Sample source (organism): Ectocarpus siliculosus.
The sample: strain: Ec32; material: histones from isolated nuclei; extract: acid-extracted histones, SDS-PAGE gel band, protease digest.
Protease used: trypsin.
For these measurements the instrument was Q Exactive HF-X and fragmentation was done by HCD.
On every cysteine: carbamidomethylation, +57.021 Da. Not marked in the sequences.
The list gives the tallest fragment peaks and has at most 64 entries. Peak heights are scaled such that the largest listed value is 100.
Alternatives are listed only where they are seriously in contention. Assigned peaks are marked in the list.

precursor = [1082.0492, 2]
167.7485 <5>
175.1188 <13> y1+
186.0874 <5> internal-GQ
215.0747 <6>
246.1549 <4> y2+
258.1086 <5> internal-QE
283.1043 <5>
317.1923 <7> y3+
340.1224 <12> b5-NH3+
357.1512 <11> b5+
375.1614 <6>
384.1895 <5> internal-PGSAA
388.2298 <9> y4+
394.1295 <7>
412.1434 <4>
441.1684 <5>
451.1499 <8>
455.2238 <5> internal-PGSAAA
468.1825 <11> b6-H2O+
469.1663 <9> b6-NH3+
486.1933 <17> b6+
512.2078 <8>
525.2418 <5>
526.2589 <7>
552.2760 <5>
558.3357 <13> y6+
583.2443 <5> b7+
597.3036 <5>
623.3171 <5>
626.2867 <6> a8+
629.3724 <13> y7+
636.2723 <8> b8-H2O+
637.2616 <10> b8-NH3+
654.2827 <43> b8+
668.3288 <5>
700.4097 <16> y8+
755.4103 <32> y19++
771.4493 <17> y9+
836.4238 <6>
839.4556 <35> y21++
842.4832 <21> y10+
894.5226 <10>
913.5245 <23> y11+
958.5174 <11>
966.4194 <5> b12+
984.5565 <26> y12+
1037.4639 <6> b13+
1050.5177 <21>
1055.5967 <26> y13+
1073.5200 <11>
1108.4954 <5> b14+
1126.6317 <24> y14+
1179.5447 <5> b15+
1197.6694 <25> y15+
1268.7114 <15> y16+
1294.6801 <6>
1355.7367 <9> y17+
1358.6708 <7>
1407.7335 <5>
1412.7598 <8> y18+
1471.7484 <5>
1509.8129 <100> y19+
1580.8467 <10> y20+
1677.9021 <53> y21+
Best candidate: GGGGQEPAPGSAAAAAAAAAAGLAAAR (confidence 99%)
Modified residues: none
Organism: Ectocarpus siliculosus
Observed mass: 2162.084 Da
Residues the ladder does not order: G1-Q5, G22-L23